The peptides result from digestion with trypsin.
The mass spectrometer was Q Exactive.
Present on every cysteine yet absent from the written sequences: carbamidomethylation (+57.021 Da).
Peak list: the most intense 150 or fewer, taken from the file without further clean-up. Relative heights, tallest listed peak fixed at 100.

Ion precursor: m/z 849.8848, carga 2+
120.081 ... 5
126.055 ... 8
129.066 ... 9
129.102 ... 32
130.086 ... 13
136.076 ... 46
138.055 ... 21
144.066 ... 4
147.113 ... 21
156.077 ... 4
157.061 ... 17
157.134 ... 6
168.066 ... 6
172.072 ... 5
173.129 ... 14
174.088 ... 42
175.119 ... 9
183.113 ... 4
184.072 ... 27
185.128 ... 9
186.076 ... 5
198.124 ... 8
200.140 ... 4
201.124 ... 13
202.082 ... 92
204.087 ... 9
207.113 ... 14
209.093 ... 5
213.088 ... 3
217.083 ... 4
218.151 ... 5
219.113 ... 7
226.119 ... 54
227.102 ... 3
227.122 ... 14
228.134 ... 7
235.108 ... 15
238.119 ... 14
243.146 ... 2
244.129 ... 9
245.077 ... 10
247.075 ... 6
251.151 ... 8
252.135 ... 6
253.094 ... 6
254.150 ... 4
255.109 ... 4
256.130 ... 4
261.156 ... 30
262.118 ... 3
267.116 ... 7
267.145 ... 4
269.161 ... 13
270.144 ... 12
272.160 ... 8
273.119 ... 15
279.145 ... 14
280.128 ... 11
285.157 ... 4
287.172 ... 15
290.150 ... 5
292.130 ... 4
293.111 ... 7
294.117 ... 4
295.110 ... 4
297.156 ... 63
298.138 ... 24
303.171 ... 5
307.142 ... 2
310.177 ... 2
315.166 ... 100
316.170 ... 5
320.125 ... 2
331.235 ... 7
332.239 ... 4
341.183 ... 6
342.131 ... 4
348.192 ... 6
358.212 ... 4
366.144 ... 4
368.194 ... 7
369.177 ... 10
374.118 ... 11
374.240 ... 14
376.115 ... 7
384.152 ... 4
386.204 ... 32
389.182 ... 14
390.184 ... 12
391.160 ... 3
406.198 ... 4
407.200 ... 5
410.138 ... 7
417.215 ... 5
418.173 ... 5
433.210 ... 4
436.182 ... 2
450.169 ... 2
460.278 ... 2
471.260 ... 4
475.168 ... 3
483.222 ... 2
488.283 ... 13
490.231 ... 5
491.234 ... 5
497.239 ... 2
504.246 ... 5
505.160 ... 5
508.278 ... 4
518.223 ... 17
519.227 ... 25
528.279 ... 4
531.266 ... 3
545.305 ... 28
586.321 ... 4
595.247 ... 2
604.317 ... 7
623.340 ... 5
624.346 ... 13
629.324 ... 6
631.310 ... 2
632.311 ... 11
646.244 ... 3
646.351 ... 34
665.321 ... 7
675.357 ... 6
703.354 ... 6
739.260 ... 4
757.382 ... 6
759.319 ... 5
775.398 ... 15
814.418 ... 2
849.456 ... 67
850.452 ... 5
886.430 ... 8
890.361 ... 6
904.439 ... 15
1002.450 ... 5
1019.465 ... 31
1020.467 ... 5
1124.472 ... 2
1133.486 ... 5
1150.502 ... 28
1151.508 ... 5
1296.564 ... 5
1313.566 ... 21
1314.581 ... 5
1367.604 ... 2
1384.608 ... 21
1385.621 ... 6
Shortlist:
1) NSIAYMDEETGNLNK (near certain, 99%)
Modified residues: none
Chemical formula: C70H111N19O28S
Monoisotopic mass: 1697.7567 Da
Precursor mass error: -1.0 ppm
Matched intensity: 61%
Backbone bonds with an ion: 13 of 14
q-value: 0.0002
Measured neutral mass: 1697.755 Da
Matched peaks: y1 = 147.113, y2 = 261.156, y3 = 374.240, y4 = 488.283, y5 = 545.305, y6 = 646.351, y7 = 775.398, y8 = 904.439, y9 = 1019.465, y10 = 1150.502, y11 = 1313.566, y12 = 1384.608, b2 = 202.082, b3 = 315.166, b4 = 386.204, y1-H2O = 129.102, y1-NH3 = 130.086, y2-H2O = 243.146, y2-NH3 = 244.129, y4-NH3 = 471.260, y5-NH3 = 528.279, y6-NH3 = 629.324, y7-H2O = 757.382, y8-H2O = 886.430, y10-NH3 = 1133.486, b2-H2O = 184.072, b3-H2O = 297.156, b3-NH3 = 298.138, b4-H2O = 368.194, b4-NH3 = 369.177, a2 = 174.088, a3 = 287.172, a4 = 358.212, internal IA-CO = 157.134, internal GN = 172.072, internal SI-CO = 173.129, internal SI-H2O = 183.113, internal IA = 185.128, internal NL-CO = 200.140, internal SI = 201.124, internal AY-CO = 207.113, internal DE-CO = 217.083, internal NL = 228.134, internal AY = 235.108, internal DE = 245.077, internal MD = 247.075, internal SIA-H2O = 254.150, internal TGN-H2O = 255.109, internal YM-CO = 267.116, internal SIA = 272.160, internal TGN = 273.119, internal GNL = 285.157, internal YM = 295.110, internal IAY = 348.192, internal DEE = 374.118, internal MDE = 376.115, internal YMD = 410.138, internal DEET = 475.168, internal MDEE = 505.160, immonium Y = 136.076, b3 isotope = 316.170, y9 isotope = 1020.467, y10 isotope = 1151.508, y12 isotope = 1385.621